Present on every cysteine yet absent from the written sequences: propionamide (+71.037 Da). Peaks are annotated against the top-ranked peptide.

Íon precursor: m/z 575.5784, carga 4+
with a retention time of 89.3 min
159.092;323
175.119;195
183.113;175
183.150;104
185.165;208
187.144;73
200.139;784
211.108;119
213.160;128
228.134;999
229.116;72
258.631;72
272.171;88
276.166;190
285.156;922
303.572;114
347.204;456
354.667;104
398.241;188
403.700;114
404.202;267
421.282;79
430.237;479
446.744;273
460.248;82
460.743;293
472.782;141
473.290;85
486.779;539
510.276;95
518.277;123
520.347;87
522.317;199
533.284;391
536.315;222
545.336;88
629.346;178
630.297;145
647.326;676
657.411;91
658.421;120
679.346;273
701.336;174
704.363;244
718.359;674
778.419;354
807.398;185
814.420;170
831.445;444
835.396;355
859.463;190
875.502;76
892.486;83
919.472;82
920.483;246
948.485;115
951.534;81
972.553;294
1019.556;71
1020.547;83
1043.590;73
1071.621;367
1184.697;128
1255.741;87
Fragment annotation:
175.12,y1 +R
276.17,y2 +T
347.20,y3 +A
533.28,y4 +W
647.33,y5 +N
718.36,y6 +A
831.45,y7 +L
1043.59,y9 +LV
951.53,y17++
228.13,b2 +NL
285.16,b3 +G
398.24,b4 +L
258.63,y4-NH3++
630.30,y5-NH3
701.34,y6-NH3
814.42,y7-NH3
211.11,b2-NH3
875.50,b17-NH3++
200.14,a2
185.17,internal LV-CO
213.16,internal LV
421.28,internal LPPI
520.35,internal PPILV
657.41,internal PPILVH
159.09,imm(W)
Candidate: NLGLPPILVHSDLVLANWATR [0.99]
Bond coverage: 11 of 20
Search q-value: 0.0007
Species: Bos taurus
Measured neutral mass: 2298.284 Da

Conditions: Biological source: Bos taurus. Recorded for this sample: strain: German Holstein; material: kidney cortex and medulla; medium: total mixed ration, 15% crude protein. Digestion enzyme: trypsin. For these measurements the instrument was Q Exactive HF.